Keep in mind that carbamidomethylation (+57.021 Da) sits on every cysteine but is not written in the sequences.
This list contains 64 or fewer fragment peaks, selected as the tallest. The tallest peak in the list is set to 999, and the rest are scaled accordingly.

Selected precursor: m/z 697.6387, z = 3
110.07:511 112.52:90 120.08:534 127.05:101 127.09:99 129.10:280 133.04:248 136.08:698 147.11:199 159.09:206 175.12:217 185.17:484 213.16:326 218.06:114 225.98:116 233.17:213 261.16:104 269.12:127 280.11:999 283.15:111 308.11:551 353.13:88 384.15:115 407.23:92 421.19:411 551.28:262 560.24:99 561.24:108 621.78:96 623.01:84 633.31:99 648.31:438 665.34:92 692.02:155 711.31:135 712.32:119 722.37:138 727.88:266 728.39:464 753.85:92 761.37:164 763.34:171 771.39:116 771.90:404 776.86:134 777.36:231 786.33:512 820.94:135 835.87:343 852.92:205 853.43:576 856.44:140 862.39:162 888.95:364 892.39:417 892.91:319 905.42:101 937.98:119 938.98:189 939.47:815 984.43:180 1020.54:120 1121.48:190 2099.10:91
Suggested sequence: CFLVGMDFHCLCPSGYK, very high
Formula: C92H135N23O25S4; Calculated mass: 2089.8882 Da; Share of listed intensity explained: 41%; Order not shown by the fragments: C1-F2, G5-F8, C10-L11, P13-Y16
Marked peaks: 280.11 a2; 136.08 imm(Y); 308.11 b2; 120.08 imm(F); 786.33 y13²⁺; 110.07 imm(H); 892.39 y15²⁺; 421.19 b3; 835.87 y14²⁺; 129.10 y1-H2O; 551.28 y5; 133.04 a1; 147.11 y1; 1121.48 y9; 984.43 y8; 711.31 y6; 561.24 y9²⁺

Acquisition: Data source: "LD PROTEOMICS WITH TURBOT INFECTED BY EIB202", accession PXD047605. Organism of origin: Scophthalmus maximus. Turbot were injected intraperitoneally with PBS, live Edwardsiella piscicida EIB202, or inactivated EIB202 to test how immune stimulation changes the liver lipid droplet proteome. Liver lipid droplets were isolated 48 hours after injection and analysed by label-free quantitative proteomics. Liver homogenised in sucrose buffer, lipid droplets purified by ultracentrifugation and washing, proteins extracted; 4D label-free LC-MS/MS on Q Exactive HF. Conditions of this sample: material: liver lipid droplets; time: 48 hours post-injection; treatment: PBS injection (control). Digestion enzyme: trypsin. Instrument and fragmentation method: Q Exactive HF, HCD.